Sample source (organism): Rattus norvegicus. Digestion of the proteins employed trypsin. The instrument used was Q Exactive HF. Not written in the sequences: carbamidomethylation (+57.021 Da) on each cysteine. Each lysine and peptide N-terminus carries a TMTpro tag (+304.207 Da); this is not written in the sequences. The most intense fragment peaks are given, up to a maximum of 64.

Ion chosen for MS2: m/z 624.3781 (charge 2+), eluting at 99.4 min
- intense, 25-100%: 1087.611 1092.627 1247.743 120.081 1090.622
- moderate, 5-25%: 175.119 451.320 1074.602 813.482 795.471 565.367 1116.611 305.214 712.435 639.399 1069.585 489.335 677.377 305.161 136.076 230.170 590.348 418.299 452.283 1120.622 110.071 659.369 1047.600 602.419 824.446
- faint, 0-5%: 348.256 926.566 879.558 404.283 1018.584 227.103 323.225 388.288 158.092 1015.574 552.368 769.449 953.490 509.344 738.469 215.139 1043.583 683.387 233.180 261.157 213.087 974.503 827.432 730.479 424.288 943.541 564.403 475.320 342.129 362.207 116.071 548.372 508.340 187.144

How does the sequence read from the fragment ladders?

The precursor m/z of 624.3781 at charge 2+ translates to a neutral mass of 1246.742 Da.

The b series is read from the N-terminus and starts from a proton (1.007):
b1 452.283: +451.276 = F with the terminal +304.21
b2 565.367: +113.084 = L/I
b3 712.435: +147.068 = F
b4 813.482: +101.047 = T
b5 926.566: +113.084 = L/I
Delta (MH+ - H2O - last b): 303.17 = a gap consistent with F + R

What the steps support is FLFTL[303.17]; they leave the rest open. Read L as L or I.

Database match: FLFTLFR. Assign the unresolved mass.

303.17 = FR (calculated 303.170)
Peptide mass: 1246.740 Da (calculated).

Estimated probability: 0.98
Labelled peaks: F immonium at 120.081; y1-NH3+ at 158.092; y1+ at 175.119; y2-NH3+ at 305.161; whole tag at 305.214; int LFT at 362.207; a1+ at 424.288; b1+ at 452.283; b2+ at 565.367; y5+ at 683.387; b3+ at 712.435; b4-H2O+ at 795.471; b4+ at 813.482; b5+ at 926.566; precursor+ at 1247.743